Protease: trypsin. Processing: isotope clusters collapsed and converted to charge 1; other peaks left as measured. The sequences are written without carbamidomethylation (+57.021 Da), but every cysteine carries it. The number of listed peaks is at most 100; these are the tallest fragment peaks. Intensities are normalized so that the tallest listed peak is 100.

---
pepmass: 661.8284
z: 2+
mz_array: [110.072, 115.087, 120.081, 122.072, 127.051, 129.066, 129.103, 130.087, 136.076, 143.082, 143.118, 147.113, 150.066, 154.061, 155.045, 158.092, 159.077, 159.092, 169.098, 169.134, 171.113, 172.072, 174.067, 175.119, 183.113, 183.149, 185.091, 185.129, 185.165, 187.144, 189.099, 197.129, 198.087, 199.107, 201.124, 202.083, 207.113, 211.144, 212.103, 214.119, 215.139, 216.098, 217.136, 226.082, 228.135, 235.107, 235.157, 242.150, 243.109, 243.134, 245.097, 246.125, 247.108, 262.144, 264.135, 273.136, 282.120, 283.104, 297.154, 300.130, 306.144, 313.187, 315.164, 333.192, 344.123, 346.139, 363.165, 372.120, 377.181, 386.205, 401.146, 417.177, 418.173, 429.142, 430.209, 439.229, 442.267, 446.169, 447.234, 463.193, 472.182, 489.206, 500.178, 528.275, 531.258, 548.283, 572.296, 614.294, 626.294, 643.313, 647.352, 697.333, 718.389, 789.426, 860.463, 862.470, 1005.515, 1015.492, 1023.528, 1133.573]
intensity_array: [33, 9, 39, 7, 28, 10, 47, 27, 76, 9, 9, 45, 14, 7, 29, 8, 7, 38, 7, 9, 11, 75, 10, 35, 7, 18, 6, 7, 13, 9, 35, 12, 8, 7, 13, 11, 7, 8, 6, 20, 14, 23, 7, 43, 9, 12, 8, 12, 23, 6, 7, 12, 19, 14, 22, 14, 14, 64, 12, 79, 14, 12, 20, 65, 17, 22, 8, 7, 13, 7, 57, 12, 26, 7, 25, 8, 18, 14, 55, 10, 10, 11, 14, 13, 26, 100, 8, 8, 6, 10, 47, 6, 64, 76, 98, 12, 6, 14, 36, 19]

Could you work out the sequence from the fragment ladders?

A neutral mass of 1321.642 Da follows from the precursor at m/z 661.8284 with charge 2+.

y series read C-terminus first; origin at water plus a proton (19.018):
y1 147.113: +128.095 = K
y2 333.192: +186.079 = W
y3 447.234: +114.042 = N
y4 548.283: +101.049 = T
y5 647.352: +99.069 = V
y6 718.389: +71.037 = A
y7 789.426: +71.037 = A
y8 860.463: +71.037 = A
y9 1023.528: +163.065 = Y
Last y -> MH+ (whole peptide): 299.12 = an unread stretch

The b series goes from the N-terminus, and its starting value is a proton (1.007):
b2 172.072: +171.065 = a gap that fits G + N (order open)
b3 300.130: +128.058 = Q
b4 463.193: +163.063 = Y

These steps get as far as [171.065 Da]QYAAAVTNWK, leaving the gaps open.

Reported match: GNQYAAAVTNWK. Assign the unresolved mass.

The gap of 171.065 is GN, calculated 171.064.
Whole peptide: calculated 1321.641 Da, measured 1321.642.

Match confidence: 0.99
What each peak is: 548.283 = y4, 860.463 = y8, 300.130 = b3, 136.076 = immonium Y, 789.426 = y7, 172.072 = b2, 333.192 = y2, 718.389 = y6, 283.104 = b3-17, 447.234 = y3, 129.103 = y1-18, 647.352 = y5, 147.113 = y1, 159.092 = immonium W, 1023.528 = y9, 155.045 = b2-17, 130.087 = y1-17, 531.258 = y4-17, 430.209 = y3-17, 216.098 = int TN, 243.109 = int NQ, 214.119 = int AAA, 1133.573 = y10-18, 446.169 = b4-17, 306.144 = int YAA, 282.120 = b3-18, 201.124 = int VT, 377.181 = int YAAA, 235.107 = int YA, 242.150 = int AAV, 313.187 = int AAAV, 171.113 = int AV, 463.193 = b4, 143.082 = int AA, 115.087 = int AA-28, 143.118 = int AV-28, 198.087 = int TN-18, 363.165 = int QYA, 154.061 = b2-18, 207.113 = int YA-28, 183.113 = int VT-18, 386.205 = int AVTN, 1005.515 = y9-18